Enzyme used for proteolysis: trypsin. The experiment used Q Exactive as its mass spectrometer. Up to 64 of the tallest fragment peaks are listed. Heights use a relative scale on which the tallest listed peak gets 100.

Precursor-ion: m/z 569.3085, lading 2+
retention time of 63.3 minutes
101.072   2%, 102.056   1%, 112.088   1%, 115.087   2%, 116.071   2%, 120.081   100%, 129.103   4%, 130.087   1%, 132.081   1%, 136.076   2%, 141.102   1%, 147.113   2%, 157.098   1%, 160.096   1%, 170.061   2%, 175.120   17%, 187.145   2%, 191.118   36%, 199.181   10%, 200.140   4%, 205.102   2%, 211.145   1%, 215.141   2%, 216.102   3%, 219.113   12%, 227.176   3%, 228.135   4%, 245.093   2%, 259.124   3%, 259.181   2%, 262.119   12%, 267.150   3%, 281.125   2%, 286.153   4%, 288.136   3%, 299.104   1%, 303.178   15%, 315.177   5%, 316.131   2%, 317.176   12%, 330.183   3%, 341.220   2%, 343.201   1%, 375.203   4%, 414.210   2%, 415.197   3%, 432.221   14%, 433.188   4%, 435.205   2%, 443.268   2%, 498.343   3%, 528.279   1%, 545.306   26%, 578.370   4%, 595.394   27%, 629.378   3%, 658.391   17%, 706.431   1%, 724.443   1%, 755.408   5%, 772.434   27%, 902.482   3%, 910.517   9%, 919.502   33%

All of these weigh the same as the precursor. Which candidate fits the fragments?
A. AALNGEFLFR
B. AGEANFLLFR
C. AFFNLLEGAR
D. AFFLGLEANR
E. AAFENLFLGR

C, that is, AFFNLLEGAR. Matched b and y fragment ions: 1 for A, 1 for B, 8 for C, 5 for D and 1 for E.

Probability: 0.99
Peak labels: 175.12 (y1) | 303.18 (y3) | 432.22 (y4) | 545.31 (y5) | 658.39 (y6) | 772.43 (y7) | 919.50 (y8) | 219.11 (b2) | 286.15 (y3-NH3) | 414.21 (y4-H2O) | 415.20 (y4-NH3) | 528.28 (y5-NH3) | 755.41 (y7-NH3) | 902.48 (y8-NH3) | 191.12 (a2) | 199.18 (int(LL-CO)) | 200.14 (int(NL-CO)) | 227.18 (int(LL)) | 228.14 (int(NL)) | 262.12 (int(FN)) | 341.22 (int(NLL)) | 375.20 (int(FNL)) | 102.06 (imm(E)) | 112.09 (imm(R-NH3)) | 120.08 (imm(F))